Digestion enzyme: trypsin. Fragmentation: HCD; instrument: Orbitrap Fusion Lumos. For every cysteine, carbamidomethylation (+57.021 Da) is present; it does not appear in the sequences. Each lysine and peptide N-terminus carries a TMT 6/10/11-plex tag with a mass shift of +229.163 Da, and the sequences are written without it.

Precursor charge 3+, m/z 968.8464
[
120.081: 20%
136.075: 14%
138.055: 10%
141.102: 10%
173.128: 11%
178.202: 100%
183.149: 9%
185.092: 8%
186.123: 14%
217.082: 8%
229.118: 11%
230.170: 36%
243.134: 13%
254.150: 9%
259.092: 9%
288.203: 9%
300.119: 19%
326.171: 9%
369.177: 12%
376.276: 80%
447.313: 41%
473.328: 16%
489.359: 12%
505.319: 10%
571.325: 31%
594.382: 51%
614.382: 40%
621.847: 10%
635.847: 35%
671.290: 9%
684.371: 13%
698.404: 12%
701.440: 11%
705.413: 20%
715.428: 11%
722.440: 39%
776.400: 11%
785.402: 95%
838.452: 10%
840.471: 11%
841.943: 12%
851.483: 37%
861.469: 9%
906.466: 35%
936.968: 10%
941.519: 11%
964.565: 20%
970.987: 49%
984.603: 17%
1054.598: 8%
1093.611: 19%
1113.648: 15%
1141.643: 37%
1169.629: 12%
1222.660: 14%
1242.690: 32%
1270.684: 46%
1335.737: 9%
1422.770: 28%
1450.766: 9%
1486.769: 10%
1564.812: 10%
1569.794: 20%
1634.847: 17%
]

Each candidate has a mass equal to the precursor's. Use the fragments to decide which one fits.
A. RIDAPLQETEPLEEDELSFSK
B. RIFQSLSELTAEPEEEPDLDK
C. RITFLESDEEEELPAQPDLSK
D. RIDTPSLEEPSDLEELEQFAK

Option: D; peptide: RIDTPSLEEPSDLEELEQFAK.

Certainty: very strong, 99%
Peak annotations: [(785.40, "b12^2+"), (376.28, "y1"), (594.38, "y3"), (970.99, "b15^2+"), (1270.68, "b9"), (447.31, "y2"), (614.38, "b3"), (722.44, "y4"), (1141.64, "b8"), (851.48, "y5"), (230.17, "intact tag"), (635.85, "b9^2+"), (906.47, "b14^2+"), (1242.69, "a9"), (571.33, "b8^2+"), (964.57, "y6"), (705.41, "y4-NH3"), (1569.79, "b12"), (120.08, "F immonium"), (1093.61, "y7"), (300.12, "int. PSD"), (1634.85, "y12"), (1113.65, "a8"), (1222.66, "y8"), (243.13, "int. LE"), (684.37, "b10^2+"), (841.94, "b13^2+"), (698.40, "b4-NH3"), (776.40, "b12-H2O^2+"), (229.12, "int. ID"), (715.43, "b4"), (1335.74, "y9"), (259.09, "int. EE"), (1450.77, "y10"), (671.29, "int. PSDLEE"), (217.08, "int. DT"), (185.09, "int. PS")]